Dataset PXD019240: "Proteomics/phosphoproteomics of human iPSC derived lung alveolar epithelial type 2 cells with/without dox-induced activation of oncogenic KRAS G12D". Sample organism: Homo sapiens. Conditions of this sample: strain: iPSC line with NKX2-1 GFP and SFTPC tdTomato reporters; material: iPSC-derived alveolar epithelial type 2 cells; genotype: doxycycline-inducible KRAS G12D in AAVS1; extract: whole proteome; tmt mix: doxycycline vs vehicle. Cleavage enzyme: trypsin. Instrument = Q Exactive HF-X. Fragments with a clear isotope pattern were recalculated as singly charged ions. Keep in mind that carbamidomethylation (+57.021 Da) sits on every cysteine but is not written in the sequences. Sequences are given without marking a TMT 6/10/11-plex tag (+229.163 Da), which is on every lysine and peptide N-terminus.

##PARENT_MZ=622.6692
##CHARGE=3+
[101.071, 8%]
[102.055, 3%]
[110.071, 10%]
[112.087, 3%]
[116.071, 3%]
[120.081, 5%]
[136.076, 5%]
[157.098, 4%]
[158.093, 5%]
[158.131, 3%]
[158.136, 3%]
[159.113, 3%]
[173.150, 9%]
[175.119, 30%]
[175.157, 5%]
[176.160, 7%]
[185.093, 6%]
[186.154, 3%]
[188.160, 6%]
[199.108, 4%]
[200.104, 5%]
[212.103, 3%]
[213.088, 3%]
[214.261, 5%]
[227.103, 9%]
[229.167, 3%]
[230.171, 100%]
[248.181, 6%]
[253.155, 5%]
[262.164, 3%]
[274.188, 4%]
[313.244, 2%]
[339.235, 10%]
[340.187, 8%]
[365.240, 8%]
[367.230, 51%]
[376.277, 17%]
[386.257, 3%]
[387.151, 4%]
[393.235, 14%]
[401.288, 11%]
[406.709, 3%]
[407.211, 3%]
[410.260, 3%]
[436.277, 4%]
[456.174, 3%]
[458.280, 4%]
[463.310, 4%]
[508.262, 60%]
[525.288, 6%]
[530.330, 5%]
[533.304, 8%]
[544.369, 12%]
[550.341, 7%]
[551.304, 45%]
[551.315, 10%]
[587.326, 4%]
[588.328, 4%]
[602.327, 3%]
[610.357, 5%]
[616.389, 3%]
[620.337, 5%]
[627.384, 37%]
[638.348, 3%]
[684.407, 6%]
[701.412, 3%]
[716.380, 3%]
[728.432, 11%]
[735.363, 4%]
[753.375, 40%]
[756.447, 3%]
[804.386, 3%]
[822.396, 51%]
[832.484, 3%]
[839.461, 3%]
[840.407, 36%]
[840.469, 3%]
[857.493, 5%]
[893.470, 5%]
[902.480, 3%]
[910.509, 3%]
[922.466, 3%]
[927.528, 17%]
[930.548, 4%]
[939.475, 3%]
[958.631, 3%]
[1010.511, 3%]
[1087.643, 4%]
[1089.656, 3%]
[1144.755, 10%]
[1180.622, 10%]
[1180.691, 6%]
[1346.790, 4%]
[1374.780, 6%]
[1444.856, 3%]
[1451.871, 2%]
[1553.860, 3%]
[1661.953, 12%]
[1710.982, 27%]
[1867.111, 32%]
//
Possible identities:
1) HPSSDSVAQTPELLR: firm
Mods: only the fixed ones
Molecular formula: C77[13C]4H133N22[15N]O27
Matched intensity: 50%
Backbone bonds with an ion: 12 of 14
Organism: Homo sapiens
Observed mass: 1864.986 Da
Labelled peaks:
230.17 cleaved tag
822.40 b6-H2O
367.23 b1
753.38 b5
627.38 y5
840.41 b6
175.12 y1
927.53 y8
728.43 y6
401.29 y3
110.07 imm. H
339.24 a1
551.32 b3
533.30 b3-H2O
101.07 imm. Q
340.19 internal-PEL
158.09 y1-NH3
530.33 y4
610.36 y5-NH3
620.34 b4-H2O
735.36 b5-H2O
387.15 internal-PSSD
102.06 imm. E
939.48 b7
638.35 b4
1010.51 b8
910.51 y8-NH3
112.09 imm. R-NH3
840.47 y7-NH3 M+1
839.46 y7-NH3